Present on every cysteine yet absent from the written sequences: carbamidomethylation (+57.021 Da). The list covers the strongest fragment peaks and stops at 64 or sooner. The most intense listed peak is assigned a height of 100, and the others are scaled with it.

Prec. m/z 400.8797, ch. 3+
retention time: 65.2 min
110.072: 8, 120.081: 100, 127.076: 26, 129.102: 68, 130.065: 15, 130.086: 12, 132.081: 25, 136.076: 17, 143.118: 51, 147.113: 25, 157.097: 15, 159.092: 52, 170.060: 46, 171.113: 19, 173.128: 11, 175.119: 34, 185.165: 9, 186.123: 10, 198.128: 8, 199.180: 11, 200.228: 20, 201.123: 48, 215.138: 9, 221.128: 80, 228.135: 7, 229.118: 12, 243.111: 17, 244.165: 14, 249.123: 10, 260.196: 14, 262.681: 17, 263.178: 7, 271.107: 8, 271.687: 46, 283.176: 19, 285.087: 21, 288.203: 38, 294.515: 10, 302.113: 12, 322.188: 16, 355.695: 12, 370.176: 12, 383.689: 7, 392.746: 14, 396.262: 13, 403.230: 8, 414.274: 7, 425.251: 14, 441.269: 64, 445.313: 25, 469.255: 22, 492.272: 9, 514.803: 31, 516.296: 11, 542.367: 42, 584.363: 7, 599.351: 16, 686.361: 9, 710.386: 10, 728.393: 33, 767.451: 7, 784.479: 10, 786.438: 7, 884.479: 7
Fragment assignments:
y1: 147.11
y2: 260.20
y4: 445.31
y5: 542.37
y5(2+): 271.69
y7: 786.44
b2: 302.11
y1-H2O: 129.10
y1-NH3: 130.09
immonium W: 159.09
Plausible peptides:
* WDIEDPGKLK, 0.99
Elemental formula: C55H85N13O17
Calculated mass: 1199.6186 Da
Error: -1.1 ppm
Share of listed intensity explained: 22%
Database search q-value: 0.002
Neutral mass: 1199.617 Da

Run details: The origin of the sample is Tenebrio molitor. Protein cleavage by trypsin. MS/MS on Q Exactive HF, fragmentation by HCD.